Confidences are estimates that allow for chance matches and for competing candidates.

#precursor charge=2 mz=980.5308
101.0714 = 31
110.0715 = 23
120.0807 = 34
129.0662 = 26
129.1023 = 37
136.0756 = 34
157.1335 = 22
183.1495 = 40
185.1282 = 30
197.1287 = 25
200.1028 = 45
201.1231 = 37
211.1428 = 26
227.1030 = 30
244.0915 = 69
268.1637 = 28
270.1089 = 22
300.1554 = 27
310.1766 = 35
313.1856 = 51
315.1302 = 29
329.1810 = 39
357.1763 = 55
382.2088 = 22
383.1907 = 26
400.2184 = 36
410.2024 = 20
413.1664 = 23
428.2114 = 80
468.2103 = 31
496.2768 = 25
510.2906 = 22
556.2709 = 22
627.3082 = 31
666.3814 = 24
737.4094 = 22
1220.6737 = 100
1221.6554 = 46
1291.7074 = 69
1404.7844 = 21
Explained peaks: 1220.6737 = y9; 1291.7074 = y10; 1404.7844 = y11; 428.2114 = b3; 556.2709 = b4; 410.2024 = b3-H2O; 101.0714 = a1; 400.2184 = a3; 136.0756 = imm. Y
Peptide: QLE(+57.02)QLAPVYRKESWR
Chance of being right: 40%

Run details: Proteolysis: trypsin. The instrument was Q Exactive, and the fragmentation method was HCD.